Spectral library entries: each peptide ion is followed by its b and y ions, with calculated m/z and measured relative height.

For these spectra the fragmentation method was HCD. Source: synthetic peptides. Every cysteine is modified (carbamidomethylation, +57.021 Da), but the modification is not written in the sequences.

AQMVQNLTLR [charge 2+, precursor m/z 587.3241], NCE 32
175.119 110 "y1",
200.103 779 "b2",
288.203 50 "y2",
331.143 270 "b3",
389.251 130 "y3",
422.256 10 "y7 2+",
430.212 40 "b4",
502.335 70 "y4",
616.378 260 "y5",
744.436 709 "y6",
843.505 569 "y7",
974.545 999 "y8"

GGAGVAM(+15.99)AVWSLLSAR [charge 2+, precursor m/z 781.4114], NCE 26
175.119 60 "y1",
186.087 10 "b3",
243.109 220 "b4",
246.156 80 "y2",
333.188 330 "y3",
342.177 340 "b5",
413.214 170 "b6",
446.272 170 "y4",
559.356 120 "y5",
560.250 120 "b7",
575.308 30 "y10 2+",
610.826 70 "y11 2+",
631.287 170 "b8",
646.388 380 "y6",
660.361 20 "y12 2+",
688.871 40 "y13 2+",
724.390 50 "y14 2+",
730.355 240 "b9",
752.901 20 "y15 2+",
832.468 999 "y7",
916.435 90 "b10",
931.536 440 "y8",
1002.573 539 "y9",
1116.551 40 "b12",
1149.609 390 "y10",
1220.646 809 "y11",
1229.635 60 "b13",
1319.714 20 "y12"

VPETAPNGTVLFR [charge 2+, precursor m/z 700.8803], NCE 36
175.119 90 "y1",
197.128 100 "b2",
322.187 30 "y2",
326.171 50 "b3",
427.219 40 "b4",
435.271 30 "y3",
452.256 90 "y8 2+",
498.256 20 "b5",
534.340 30 "y4",
635.388 20 "y5",
651.346 30 "y12 2+",
692.409 80 "y6",
806.452 80 "y7",
903.505 999 "y8",
974.542 220 "y9",
1075.589 320 "y10",
1204.632 200 "y11",
1301.685 50 "y12"